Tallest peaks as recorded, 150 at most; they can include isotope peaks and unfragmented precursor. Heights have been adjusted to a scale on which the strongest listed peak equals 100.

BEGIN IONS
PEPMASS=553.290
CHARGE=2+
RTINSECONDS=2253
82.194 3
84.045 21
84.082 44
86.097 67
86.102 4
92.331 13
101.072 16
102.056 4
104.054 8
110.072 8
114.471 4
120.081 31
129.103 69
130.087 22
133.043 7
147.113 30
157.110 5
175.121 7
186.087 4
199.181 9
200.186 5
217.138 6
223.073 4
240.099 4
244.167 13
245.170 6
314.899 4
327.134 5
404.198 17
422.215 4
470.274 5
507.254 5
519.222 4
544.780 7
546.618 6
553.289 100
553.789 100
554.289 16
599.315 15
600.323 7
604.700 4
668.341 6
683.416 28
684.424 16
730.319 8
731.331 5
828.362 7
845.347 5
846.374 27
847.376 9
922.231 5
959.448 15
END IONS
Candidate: REALEC[Carbamidomethyl]SLK
How sure: 0.98
Also possible: none
Chemical formula: C45H80N14O16S | Backbone bonds with an ion: 4 of 8 | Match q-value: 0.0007 | Observed mass: 1104.565 Da | Order not shown by the fragments: R1-L4, C6-S7
Ion assignments: 147.113 [y1], 507.254 [y4], 470.274 [b4], 599.315 [b5], 846.374 [b7], 959.448 [b8], 129.103 [y1-H2O], 130.087 [y1-NH3], 828.362 [b7-H2O], 544.780 [precursor-NH3++], 553.289 [precursor++], 84.045 [E-H2O immonium], 84.082 [K-NH3 immonium], 86.097 [L/I immonium], 102.056 [E immonium], 133.043 [C(cam) immonium], 553.789 [precursor++ 13C], 554.289 [precursor++ 13C2], 600.323 [b5 13C], 847.376 [b7 13C]

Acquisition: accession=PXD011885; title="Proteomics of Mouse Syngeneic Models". Sample origin: Mus musculus. Sample details: strain: EL4; tumor type: T cell lymphoma; extract: membrane-enriched fraction. Proteins were subjected to digestion with trypsin. Acquired on Q Exactive with HCD.